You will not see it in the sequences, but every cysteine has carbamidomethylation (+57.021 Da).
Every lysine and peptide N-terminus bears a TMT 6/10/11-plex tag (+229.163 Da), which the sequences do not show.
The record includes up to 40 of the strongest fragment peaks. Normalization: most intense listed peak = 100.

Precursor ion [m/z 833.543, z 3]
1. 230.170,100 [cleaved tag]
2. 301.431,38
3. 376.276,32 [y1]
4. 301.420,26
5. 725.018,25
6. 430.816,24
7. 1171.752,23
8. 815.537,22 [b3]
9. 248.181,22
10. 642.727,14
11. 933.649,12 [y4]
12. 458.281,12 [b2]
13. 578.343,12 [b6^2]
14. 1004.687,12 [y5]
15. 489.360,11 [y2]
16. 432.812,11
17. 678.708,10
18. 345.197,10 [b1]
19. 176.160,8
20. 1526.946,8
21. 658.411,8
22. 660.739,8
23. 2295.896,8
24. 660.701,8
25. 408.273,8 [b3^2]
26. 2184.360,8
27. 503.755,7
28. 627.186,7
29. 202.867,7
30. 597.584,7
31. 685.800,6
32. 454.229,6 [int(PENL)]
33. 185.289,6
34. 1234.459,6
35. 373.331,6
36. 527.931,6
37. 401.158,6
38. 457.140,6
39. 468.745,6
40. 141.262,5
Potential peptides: {"DLKPENLLLASKLK": 0.99}
Molecular formula: C104[13C]16H208N22[15N]4O29
Share of listed intensity explained: 42%
Bond coverage: 8 of 13
Protein: Calcium/calmodulin-dependent protein kinase type II subunit alpha (Camk2a, P11798)
Protein positions: 135-148
Taxon: Mus musculus
Precursor neutral mass: 2497.607 Da
Residues the ladder does not order: P4-N6, S11-K12

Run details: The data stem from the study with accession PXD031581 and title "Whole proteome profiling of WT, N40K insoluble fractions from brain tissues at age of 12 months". Sample from Mus musculus. Protein digestion was performed with trypsin. Fragment spectra were generated by HCD and measured on Q Exactive HF.